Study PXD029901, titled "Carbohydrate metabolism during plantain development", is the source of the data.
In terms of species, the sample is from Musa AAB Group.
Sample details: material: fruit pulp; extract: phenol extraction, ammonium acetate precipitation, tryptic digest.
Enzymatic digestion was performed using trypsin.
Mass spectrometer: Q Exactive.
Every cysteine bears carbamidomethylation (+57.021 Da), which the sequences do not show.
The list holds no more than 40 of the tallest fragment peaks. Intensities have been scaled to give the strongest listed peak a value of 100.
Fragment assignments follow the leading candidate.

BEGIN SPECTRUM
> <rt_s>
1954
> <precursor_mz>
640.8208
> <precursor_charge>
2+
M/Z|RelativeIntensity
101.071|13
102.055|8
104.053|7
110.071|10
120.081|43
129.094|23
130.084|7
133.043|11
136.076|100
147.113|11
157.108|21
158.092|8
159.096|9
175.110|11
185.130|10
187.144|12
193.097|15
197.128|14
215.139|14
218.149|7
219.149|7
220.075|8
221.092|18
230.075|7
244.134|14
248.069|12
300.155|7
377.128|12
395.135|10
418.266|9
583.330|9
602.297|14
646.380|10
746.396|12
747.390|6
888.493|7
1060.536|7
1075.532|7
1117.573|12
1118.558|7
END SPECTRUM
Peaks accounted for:
- 147.113: y1 +K
- 218.149: y2 +A
- 418.266: y4 +SL
- 646.380: y6 +DI
- 888.493: y8 +EI
- 1117.573: y11 +GGD
- 221.092: b2 +YG
- 193.097: a2
- 230.075: int(GGD)
- 102.055: E immonium
- 136.076: Y immonium
Top hit: YGGDEIDISLAK
ID confidence: very strong, 99%
Modifications: none | Monoisotopic mass: 1279.6296 Da | Precursor error: -2.0 ppm | Explained intensity: 37% | Bonds covered: 7 of 11 | Order not shown by the fragments: G3-D4, E5-I6, D7-I8, S9-L10